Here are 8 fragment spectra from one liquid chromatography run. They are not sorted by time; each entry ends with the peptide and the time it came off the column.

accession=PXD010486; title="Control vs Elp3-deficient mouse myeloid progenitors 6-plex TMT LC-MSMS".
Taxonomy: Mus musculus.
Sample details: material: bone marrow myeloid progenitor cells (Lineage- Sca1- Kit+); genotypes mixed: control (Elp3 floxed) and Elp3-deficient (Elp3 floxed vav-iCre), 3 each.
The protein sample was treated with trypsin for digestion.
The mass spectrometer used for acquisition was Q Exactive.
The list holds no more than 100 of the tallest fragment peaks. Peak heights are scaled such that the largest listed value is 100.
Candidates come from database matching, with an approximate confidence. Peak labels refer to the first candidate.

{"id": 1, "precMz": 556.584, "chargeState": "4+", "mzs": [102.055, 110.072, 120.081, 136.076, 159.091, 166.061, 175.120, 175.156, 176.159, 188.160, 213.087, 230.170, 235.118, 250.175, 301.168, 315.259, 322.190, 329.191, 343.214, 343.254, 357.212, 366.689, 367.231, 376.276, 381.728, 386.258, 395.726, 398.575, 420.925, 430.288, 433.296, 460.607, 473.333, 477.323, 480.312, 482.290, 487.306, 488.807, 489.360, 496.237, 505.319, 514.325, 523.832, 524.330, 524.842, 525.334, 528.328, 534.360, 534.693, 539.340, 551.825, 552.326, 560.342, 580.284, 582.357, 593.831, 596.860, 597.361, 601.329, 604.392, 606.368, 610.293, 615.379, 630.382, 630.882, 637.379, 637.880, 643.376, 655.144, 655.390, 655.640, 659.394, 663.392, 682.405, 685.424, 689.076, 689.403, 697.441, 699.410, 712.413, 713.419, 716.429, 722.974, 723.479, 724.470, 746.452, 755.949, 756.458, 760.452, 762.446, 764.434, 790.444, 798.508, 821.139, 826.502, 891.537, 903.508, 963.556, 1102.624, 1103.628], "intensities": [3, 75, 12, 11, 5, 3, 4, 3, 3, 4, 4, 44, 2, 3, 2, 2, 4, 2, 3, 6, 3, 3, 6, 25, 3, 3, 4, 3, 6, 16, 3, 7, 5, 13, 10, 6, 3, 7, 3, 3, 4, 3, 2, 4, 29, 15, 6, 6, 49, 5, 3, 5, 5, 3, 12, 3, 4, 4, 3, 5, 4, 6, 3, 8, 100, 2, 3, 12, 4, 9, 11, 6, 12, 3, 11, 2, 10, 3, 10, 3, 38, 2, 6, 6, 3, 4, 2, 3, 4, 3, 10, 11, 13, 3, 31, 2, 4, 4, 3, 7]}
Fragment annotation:
y1+ +K(tmt)	376.276
y2+ +E	505.319
y3+ +V	604.392
y5++ +SK(tmt)	524.842
y6++ +D	582.357
y7++ +P	630.882
y7+++	420.925
y8++ +H	699.410
y9++ +I	755.949
b1+ +(tmt)-L	343.254
b2+ +S	430.288
b4+ +PW	713.419
b5+ +I	826.502
b6+ +H	963.556
b6++	482.290
y2-H2O+	487.306
a1+	315.259
a4+	685.424
a5+	798.508
p-NH3++++	552.326
int(PD)	213.087
int(HP)	235.118
int(DSK(tmt)V)	659.394
E immonium	102.055
H immonium	110.072
W immonium	159.091
intact tag	230.170
Matches:
1. (tmt)-LSPWIHPDSK(tmt)VEK(tmt) (confidence 99%)
Recorded at 72.5 min

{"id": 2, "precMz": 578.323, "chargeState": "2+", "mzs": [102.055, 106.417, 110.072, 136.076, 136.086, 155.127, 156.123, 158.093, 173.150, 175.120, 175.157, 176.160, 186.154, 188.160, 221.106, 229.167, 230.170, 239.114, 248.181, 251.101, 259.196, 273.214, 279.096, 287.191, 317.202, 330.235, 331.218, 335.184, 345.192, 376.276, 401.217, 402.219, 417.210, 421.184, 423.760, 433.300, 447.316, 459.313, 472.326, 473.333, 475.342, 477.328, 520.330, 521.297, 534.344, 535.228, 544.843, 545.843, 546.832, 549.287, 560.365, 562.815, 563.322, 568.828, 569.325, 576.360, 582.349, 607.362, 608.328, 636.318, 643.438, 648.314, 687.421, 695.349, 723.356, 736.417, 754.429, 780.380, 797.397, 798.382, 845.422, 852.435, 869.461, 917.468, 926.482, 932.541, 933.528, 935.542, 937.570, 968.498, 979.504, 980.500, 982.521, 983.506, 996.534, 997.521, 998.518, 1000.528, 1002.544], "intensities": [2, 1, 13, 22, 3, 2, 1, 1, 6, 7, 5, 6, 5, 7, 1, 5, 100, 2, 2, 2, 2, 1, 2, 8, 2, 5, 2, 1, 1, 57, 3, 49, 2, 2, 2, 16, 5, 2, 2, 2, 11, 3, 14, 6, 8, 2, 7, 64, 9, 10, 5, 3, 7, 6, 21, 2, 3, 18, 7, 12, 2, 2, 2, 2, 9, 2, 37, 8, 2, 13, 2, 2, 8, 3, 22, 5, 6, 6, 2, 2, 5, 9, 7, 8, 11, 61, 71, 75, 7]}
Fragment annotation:
y1+ +K(tmt)	376.276
y2+ +G	433.300
y3+ +S	520.330
y4+ +S	607.362
y5+ +F	754.429
y6+ +D	869.461
b1+ +(tmt)-G	287.191
b2+ +D	402.219
b3+ +F	549.287
b4+ +S	636.318
b5+ +S	723.356
b6+ +G	780.380
y5-H2O+	736.417
y6-NH3+	852.435
a1+	259.196
a3+	521.297
a4+	608.328
p-H2O++	569.325
intact tag	230.170
Matches:
1. (tmt)-GDFSSGK(tmt) (confidence 99%)
Recorded at 43.2 min

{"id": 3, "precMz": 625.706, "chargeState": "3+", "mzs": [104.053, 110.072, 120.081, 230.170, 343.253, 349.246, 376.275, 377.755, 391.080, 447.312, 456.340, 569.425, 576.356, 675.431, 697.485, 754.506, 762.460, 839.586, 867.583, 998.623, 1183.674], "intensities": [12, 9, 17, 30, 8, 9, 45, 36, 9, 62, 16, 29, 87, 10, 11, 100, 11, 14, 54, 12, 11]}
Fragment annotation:
y1+ +K(tmt)	376.275
y2+ +A	447.312
y3+ +E	576.356
y4+ +V	675.431
y5+ +S	762.460
b1+ +(tmt)-L	343.253
b2+ +L	456.340
b3+ +L	569.425
b4+ +Q	697.485
b5+ +G	754.506
b6+ +L	867.583
b7+ +M	998.623
b9-NH3+	1183.674
M immonium	104.053
intact tag	230.170
Matches:
1. (tmt)-LLLQGLMDSVEAK(tmt) (confidence 99%)
Recorded at 116.8 min

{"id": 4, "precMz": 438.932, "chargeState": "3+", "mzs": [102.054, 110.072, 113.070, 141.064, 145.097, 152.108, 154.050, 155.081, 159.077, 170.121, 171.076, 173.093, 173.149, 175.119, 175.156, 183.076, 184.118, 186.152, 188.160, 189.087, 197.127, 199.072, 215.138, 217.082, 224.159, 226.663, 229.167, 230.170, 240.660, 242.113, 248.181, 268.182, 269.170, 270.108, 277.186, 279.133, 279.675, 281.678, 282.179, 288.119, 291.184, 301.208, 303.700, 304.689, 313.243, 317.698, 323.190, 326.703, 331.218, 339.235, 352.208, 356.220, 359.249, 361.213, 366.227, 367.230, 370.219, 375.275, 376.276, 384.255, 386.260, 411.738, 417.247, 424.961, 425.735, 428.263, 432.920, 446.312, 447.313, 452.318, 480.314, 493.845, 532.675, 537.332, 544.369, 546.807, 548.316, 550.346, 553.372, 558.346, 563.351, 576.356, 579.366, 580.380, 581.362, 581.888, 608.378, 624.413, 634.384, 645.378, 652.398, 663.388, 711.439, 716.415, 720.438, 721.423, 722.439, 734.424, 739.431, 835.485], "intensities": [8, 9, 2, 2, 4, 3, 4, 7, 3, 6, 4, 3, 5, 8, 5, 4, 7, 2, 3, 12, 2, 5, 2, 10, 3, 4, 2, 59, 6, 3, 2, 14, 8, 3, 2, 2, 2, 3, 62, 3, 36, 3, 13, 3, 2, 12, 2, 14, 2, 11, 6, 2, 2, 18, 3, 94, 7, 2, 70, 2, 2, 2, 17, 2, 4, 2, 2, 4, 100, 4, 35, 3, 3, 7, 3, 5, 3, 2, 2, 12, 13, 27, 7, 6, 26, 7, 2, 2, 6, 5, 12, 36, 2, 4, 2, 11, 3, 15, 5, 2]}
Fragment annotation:
y1+ +K(tmt)	376.276
y2+ +A	447.313
y2++	224.159
y3+ +E	576.356
y4+ +S	663.388
y5+ +A	734.424
b1+ +(tmt)-H	367.230
b1++	184.118
b2+ +L	480.314
b2++	240.660
b3+ +T	581.362
b3++	291.184
b4+ +A	652.398
b4++	326.703
b5+ +S	739.431
b5++	370.219
y1-NH3+	359.249
y3-H2O+	558.346
y3-H2O++	279.675
y4-H2O+	645.378
y4-H2O++	323.190
y5-H2O+	716.415
b3-H2O+	563.351
b3-H2O++	282.179
b4-H2O+	634.384
b4-H2O++	317.698
b5-H2O+	721.423
b5-H2O++	361.213
b6-H2O++	425.735
a1+	339.235
a2+	452.318
a3+	553.372
a5+	711.439
int(AS-H2O)	141.064
int(TA-CO)	145.097
int(TA-H2O)	155.081
int(AS)	159.077
int(TA)	173.093
int(SE-CO)	189.087
int(LT-H2O)	197.127
int(SE-H2O)	199.072
int(LT)	215.138
int(SE)	217.082
int(ASE-H2O)	270.108
int(ASE)	288.119
E immonium	102.054
H immonium	110.072
intact tag	230.170
Matches:
1. (tmt)-HLTASEAK(tmt) (confidence 99%)
Recorded at 37.2 min

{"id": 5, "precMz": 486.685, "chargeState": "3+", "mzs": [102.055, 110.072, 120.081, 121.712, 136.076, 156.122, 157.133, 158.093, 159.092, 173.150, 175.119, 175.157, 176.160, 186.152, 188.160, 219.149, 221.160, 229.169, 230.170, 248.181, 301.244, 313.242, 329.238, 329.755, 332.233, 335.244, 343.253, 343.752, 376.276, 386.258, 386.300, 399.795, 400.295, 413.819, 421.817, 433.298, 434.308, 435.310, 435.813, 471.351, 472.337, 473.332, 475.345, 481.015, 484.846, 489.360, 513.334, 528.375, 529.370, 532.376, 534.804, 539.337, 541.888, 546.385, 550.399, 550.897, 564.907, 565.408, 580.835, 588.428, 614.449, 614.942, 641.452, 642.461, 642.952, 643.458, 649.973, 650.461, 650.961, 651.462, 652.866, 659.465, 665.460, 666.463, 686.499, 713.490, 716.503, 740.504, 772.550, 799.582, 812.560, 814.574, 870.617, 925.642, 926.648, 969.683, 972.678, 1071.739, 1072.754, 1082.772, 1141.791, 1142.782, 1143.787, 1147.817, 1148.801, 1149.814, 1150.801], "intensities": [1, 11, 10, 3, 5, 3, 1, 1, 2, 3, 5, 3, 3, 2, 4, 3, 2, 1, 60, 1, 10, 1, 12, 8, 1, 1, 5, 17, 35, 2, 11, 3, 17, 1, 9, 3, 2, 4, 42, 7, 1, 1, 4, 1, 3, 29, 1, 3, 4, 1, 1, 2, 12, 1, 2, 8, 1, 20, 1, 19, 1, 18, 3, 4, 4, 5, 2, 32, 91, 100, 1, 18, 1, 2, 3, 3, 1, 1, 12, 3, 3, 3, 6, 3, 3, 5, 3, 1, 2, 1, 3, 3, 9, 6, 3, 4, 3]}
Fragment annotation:
y1+ +K(tmt)	376.276
y2+ +L	489.360
y3+ +V	588.428
y4+ +A	659.465
y5+ +L	772.550
y6++ +K(tmt)	565.408
b1+ +(tmt)-V	329.238
b2+ +K(tmt)	686.499
b2++	343.752
b3+ +L	799.582
b3++	400.295
b4+ +A	870.617
b4++	435.813
b5+ +V	969.683
b6+ +L	1082.772
b6++	541.888
y2-H2O+	471.351
y2-NH3+	472.337
y4-H2O+	641.452
a1+	301.244
intact tag	230.170
Matches:
1. (tmt)-VK(tmt)LAVLK(tmt) (confidence 99%)
Recorded at 74.4 min

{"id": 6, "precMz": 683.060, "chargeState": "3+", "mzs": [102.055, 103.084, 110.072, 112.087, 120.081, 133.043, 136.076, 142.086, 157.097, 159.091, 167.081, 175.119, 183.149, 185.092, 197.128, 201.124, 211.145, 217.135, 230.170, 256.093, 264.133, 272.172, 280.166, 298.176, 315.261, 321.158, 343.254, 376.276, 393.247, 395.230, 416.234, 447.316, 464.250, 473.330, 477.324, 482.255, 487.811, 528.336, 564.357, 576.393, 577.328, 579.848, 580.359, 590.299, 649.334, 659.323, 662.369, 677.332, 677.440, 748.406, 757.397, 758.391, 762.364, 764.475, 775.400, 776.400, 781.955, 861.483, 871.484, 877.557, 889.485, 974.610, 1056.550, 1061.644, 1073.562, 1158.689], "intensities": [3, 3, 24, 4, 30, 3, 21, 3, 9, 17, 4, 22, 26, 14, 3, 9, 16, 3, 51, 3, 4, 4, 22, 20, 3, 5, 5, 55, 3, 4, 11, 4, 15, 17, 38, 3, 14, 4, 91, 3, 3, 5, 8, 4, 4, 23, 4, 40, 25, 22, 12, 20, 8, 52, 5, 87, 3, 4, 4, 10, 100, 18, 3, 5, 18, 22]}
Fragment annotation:
y1+ +K(tmt)	376.276
y2+ +T	477.324
y3+ +S	564.357
y4+ +I	677.440
y5+ +S	764.475
y6+ +L	877.557
y7+ +P	974.610
y7++	487.811
y8+ +S	1061.644
y9+ +P	1158.689
y9++	579.848
b2+ +(tmt)-AD	416.234
b4+ +SS	590.299
b5+ +S	677.332
b6+ +V	776.400
b7+ +L	889.485
b9+ +PS	1073.562
b5-H2O+	659.323
b6-H2O+	758.391
a5+	649.334
a6+	748.406
a7+	861.483
int(PS-CO)	157.097
int(PS-H2O)	167.081
int(LP-CO)	183.149
int(PS)	185.092
int(LS)	201.124
int(LP)	211.145
int(LPS-H2O)	280.166
int(LPS)	298.176
int(LPSP)	395.230
intact tag	230.170
Matches:
1. (tmt)-ADSSSVLPSPLSISTK(tmt) (confidence 99%)
Recorded at 85.4 min

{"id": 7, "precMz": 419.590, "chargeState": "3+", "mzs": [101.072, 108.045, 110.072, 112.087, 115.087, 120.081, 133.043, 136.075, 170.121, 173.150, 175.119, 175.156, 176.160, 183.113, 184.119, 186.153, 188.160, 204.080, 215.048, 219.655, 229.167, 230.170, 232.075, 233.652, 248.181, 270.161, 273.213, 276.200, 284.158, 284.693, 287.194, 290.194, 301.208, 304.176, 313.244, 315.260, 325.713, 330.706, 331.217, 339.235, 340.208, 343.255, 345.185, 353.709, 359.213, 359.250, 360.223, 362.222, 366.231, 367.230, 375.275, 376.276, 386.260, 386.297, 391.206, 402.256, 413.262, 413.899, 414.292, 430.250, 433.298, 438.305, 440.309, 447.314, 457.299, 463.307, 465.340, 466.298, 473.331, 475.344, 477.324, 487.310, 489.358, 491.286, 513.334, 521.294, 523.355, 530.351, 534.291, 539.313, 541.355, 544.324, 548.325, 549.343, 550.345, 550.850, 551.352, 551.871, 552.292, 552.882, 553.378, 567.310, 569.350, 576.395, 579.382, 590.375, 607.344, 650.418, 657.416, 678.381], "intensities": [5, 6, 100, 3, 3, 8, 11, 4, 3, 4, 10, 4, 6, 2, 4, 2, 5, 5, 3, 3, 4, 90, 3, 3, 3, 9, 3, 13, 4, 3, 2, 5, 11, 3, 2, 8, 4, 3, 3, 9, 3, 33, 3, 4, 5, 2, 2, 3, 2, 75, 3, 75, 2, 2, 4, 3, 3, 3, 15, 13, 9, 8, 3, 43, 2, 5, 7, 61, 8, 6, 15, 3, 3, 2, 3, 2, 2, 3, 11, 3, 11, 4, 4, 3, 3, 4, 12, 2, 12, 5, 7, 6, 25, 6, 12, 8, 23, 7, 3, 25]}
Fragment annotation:
y1+ +K(tmt)	376.276
y2+ +A	447.314
y3+ +C(cam)	607.344
y3++	304.176
y4+ +A	678.381
b1+ +(tmt)-H	367.230
b1++	184.119
b2+ +V	466.298
b2++	233.652
b3+ +I	579.382
b3++	290.194
b4+ +A	650.418
b4++	325.713
y1-NH3+	359.250
a1+	339.235
a2+	438.305
int(AC(cam)-CO)	204.080
int(AC(cam))	232.075
H immonium	110.072
C(cam) immonium	133.043
intact tag	230.170
Matches:
1. (tmt)-HVIAC(cam)AK(tmt) (confidence 98%)
Recorded at 39.5 min

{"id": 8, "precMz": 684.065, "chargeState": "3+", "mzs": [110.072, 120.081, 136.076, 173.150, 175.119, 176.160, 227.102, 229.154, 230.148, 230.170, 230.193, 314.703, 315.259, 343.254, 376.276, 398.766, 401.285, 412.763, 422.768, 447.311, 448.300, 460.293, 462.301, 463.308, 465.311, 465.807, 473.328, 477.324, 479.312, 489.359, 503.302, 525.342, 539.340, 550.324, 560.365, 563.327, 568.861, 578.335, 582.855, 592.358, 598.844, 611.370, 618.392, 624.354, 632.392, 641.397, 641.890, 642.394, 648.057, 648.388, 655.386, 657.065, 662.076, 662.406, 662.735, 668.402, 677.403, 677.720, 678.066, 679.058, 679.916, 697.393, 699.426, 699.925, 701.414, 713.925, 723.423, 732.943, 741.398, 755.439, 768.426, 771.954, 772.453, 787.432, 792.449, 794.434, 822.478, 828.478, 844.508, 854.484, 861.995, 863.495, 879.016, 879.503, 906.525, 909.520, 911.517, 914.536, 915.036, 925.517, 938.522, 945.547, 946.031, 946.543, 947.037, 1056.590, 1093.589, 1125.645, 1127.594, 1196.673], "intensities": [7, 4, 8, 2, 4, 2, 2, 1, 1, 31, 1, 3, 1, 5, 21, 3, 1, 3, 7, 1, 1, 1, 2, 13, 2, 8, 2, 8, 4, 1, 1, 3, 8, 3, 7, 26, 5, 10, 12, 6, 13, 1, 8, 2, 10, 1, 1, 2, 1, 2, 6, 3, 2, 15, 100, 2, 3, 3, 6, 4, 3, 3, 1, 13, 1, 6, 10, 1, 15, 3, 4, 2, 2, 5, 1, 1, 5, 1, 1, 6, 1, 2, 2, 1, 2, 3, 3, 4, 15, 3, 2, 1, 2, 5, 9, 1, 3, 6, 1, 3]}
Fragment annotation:
y1+ +K(tmt)	376.276
y2+ +T	477.324
y3+ +M(ox)	624.354
y4+ +Y	787.432
y10++	854.484
b1+ +(tmt)-L	343.254
b3++ +TK(tmt)	401.285
b4++ +E	465.807
b5++ +F	539.340
b6++ +S	582.855
b7++ +V	632.392
b8++ +Y	713.925
y2-NH3+	460.293
y3-CH4SO+	560.365
y4-CH4SO+	723.423
y7-CH4SO+	1056.590
y10-CH4SO++	822.478
a1+	315.259
p-CH4SO+++	662.735
p-H2O+++	678.066
F immonium	120.081
Y immonium	136.076
intact tag	230.170
Matches:
1. (tmt)-LTK(tmt)EFSVYM(ox)TK(tmt) (confidence 95%)
Probable second peptide in the scan: (tmt)-RLEPVVSDAIYDSK(tmt), 3+, precursor 684.06. Ions: y2+ 463.308, y3+ 578.335, y4+ 741.398, y6+ 925.517, b8+ 1125.645
Recorded at 74.9 min